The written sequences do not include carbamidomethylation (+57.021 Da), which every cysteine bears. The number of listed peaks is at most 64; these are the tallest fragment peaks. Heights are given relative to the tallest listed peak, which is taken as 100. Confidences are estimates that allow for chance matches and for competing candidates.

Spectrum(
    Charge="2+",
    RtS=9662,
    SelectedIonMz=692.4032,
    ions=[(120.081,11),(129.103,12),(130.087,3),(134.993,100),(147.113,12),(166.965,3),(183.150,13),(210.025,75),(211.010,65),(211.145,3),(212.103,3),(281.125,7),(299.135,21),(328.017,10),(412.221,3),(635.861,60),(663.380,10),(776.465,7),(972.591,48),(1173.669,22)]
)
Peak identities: y(1) at 147.113, y(6) at 663.380, y(7) at 776.465, y(9) at 972.591, y(12) at 1173.669, y(13)++ at 635.861, b(2) at 211.145, b(5) at 412.221, y(1)-H2O at 129.103, y(1)-NH3 at 130.087, a(2) at 183.150, internal PGG at 212.103, internal PGGS at 299.135, Imm-F at 120.081
Best hit: LPGGSPVLAQAFVK
Estimated probability: 0.90
Modifications: none
Molecular formula: C65H106N16O17
Monoisotopic mass: 1382.7922 Da
Precursor error: -0.2 ppm
Share of listed intensity explained: 47%
Protein: Tryptophan 2-monooxygenase (PP_4983, Q88D45)
Position in protein: 219-232
Residues the ladder does not order: G3-S5, P6-V7, A9-V13

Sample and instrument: Source organism: Pseudomonas putida KT2440. Conditions of this sample: strain: PaW85 (KT2440 isogenic); material: whole cells; genotype: truA deletion; medium: M9 glucose + casamino acids; time: mid-log phase. The peptides come from proteins digested with trypsin. Measurements were performed with LTQ Orbitrap XL as the instrument.